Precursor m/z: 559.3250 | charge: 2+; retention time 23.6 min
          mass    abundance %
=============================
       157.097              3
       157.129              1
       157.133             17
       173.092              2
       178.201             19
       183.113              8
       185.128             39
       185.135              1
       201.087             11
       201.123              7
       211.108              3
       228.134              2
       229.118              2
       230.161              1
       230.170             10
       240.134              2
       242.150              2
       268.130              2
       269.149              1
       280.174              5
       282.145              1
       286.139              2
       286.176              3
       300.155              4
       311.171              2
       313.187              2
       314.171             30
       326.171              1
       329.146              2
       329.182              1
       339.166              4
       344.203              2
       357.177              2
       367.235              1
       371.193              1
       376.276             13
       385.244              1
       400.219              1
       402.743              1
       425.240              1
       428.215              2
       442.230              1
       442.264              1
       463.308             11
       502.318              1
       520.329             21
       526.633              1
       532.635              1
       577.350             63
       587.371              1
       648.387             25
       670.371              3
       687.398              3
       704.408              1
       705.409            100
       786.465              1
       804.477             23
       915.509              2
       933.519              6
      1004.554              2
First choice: IAEVGAGGSK[TMT6plex] (99%)
Modified residues: a TMT 6/10/11-plex tag on K10 | Molecular formula: C45[13C]4H85N12[15N]O16 | Calculated mass: 1116.6342 Da | Mass error: +1.1 ppm | Bonds covered: 9 of 9 | Species: Mus musculus | Residues the ladder does not order: none
Ions assigned:
157.097,internal-VG
157.133,a2
173.092,internal-AE-CO
185.128,b2
201.087,internal-AE
201.123,internal-EV-CO
211.108,internal-EV-H2O
228.134,internal-VGA
229.118,internal-EV
230.170,intact tag
268.130,internal-EVG-H2O
282.145,internal-AEV-H2O
286.139,internal-EVG
286.176,a3
300.155,internal-AEV
314.171,b3
344.203,y6-H2O++
357.177,internal-AEVG
376.276,y1
402.743,y7++
463.308,y2
502.318,y3-H2O
520.329,y3
577.350,y4
648.387,y5
687.398,y6-H2O
705.409,y6
786.465,y7-H2O
804.477,y7
915.509,y8-H2O
933.519,y8
1004.554,y9

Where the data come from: The sample was obtained from Mus musculus. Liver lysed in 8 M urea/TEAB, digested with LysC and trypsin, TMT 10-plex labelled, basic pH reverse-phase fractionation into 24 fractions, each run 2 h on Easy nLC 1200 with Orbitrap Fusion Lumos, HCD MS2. Experimental condition: run type: fraction series; material: liver; genotype: Hlcs floxed; time: 24 h fasted; tmt mix: eGFP-injected control and iCre-injected Hlcs liver knockout; fraction: 12. The enzyme used for digestion was trypsin. For these measurements the instrument was Orbitrap Fusion Lumos and fragmentation was done by HCD.